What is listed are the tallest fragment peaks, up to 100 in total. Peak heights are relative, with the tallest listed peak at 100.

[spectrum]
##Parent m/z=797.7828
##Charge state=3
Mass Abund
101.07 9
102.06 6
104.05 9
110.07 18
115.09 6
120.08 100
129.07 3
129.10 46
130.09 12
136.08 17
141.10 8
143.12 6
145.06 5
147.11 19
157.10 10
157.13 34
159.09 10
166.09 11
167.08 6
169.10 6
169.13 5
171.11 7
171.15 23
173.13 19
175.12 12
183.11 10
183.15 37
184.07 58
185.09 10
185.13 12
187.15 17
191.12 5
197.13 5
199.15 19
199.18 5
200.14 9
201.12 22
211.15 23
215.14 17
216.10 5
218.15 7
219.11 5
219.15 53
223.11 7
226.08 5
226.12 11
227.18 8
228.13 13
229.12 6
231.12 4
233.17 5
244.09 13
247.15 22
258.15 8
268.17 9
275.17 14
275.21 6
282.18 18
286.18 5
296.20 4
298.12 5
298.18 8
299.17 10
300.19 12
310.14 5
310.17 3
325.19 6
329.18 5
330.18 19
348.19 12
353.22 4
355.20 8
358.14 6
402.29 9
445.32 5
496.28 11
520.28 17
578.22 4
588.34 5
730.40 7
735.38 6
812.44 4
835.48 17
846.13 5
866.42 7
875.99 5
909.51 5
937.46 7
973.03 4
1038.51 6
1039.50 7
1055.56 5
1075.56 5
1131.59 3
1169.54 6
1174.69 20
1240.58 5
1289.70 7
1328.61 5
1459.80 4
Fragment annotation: y1 at 147.11 | y2 at 275.21 | y4 at 445.32 | y10 at 1174.69 | y11 at 1289.70 | y13 at 1459.80 | y13²⁺ at 730.40 | y15²⁺ at 835.48 | y18²⁺ at 973.03 | b2 at 247.15 | b3 at 348.19 | b17²⁺ at 909.51 | y1-H2O at 129.10 | y1-NH3 at 130.09 | b3-H2O at 330.18 | a2 at 219.15 | internal VGA at 228.13 | internal TVG at 258.15 | internal PIG at 268.17 | internal VTV-H2O at 282.18 | internal VTV at 300.19 | internal TVGA at 329.18 | Imm-E at 102.06 | Imm-F at 120.08
Top hit: FVTVGAFPIGIDPEKFVEGLKK (99%)
Modified residues: none
Molecular formula: C115H179N25O30
Calculated monoisotopic mass: 2390.3250 Da
Mass error: +0.7 ppm
Intensity explained: 37%
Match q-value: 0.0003
From protein: Trehalose-6-phosphate synthase (NCU09715, Q7S2R1)
Order not shown by the fragments: F1-V2, G5-F7, P8-I9, G10-I11, P13-V17, G19-L20

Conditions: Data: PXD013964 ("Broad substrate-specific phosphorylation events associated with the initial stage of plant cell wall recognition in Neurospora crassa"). Sampled organism(s): Neurospora crassa. Sample conditions: strain: FGSC 2489; genotype: wild type; medium: Vogel's salts, pre-grown on 2% sucrose; treatment: D-xylose; dose: 2 mM; time: 2 minute. The proteins had been digested by trypsin. The experiment used Q Exactive as its mass spectrometer.